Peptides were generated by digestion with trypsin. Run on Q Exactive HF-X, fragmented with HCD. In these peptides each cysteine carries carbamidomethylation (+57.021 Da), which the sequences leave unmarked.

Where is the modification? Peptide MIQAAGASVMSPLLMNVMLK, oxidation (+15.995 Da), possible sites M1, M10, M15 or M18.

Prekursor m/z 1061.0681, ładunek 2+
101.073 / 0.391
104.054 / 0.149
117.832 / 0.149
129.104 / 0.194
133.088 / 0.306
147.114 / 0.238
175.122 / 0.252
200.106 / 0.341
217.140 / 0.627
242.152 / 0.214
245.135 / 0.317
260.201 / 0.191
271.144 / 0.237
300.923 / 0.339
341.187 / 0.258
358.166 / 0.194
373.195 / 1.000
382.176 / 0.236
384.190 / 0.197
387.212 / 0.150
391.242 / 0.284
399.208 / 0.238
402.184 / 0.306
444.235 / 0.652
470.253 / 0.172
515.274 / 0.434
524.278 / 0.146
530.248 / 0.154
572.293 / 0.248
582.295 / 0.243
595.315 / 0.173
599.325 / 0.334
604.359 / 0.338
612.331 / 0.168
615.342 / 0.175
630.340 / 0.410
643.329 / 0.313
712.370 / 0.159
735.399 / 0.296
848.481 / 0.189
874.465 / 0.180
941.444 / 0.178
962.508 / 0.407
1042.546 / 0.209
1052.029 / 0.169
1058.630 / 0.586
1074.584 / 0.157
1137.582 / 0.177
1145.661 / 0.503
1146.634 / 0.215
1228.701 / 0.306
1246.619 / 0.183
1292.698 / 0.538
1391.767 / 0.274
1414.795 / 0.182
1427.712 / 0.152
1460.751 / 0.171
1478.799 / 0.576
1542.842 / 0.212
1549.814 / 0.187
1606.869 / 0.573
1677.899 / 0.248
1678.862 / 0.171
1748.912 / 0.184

y6 at 735.399, y9 at 1058.630 and y10 at 1145.661 can be matched with the modification on M10, but not with it on M15. Take y5 at 604.359, y9 at 1058.630 and y10 at 1145.661: this evidence fits M10 and not M18. Placement on M10 fits b3 at 373.195, b4 at 444.235 and y13 at 1478.799; placement on M1 does not. The modification lies on M10, hence MIQAAGASVM(+15.99)SPLLMNVMLK.

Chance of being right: 0.99
Peak annotations:
y1: 147.114
y2: 260.201
y3: 391.242
y5: 604.359
y6: 735.399
y7: 848.481
y9: 1058.630
y10: 1145.661
y11: 1292.698
y12: 1391.767
y13: 1478.799
y14: 1549.814
y15: 1606.869
y16: 1677.899
y17: 1748.912
b2: 245.135
b3: 373.195
b4: 444.235
b5: 515.274
b6: 572.293
b7: 643.329
y1-18: 129.104
y11-64: 1228.701
y13-64: 1414.795
a2: 217.140
int QA: 200.106
int IQ: 242.152
int QAA: 271.144
Imm-Q: 101.073
Imm-M: 104.054